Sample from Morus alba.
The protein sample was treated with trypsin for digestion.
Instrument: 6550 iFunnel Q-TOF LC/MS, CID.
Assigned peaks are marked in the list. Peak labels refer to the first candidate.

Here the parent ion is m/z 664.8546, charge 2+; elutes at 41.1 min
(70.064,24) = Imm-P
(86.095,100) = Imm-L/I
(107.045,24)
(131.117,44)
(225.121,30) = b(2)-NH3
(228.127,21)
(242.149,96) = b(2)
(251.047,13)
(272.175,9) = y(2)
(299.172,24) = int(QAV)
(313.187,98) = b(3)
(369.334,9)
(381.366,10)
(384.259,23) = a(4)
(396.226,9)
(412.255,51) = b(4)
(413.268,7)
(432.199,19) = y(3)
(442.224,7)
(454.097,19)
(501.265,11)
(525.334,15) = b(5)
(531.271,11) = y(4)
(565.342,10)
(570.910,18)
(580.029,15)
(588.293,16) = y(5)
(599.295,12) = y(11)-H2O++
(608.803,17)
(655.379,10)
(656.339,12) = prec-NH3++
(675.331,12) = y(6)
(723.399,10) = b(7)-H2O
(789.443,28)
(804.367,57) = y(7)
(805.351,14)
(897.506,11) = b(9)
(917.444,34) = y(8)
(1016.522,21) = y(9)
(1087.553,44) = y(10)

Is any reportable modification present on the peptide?
Yes. Reportable: carbamidomethylation on C10.

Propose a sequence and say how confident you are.
IQAVIESGVC[Carbamidomethyl]PR, secure, 99%

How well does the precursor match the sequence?
A theoretical m/z of 664.8532 puts the error at +2.1 ppm.

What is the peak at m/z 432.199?
m/z 432.199 is identified as y(3), representing the last 3 residues (CPR), charge 1+.

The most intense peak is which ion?
The peak at m/z 86.095 is assigned to Imm-L/I, which represents the immonium ion of leucine or isoleucine.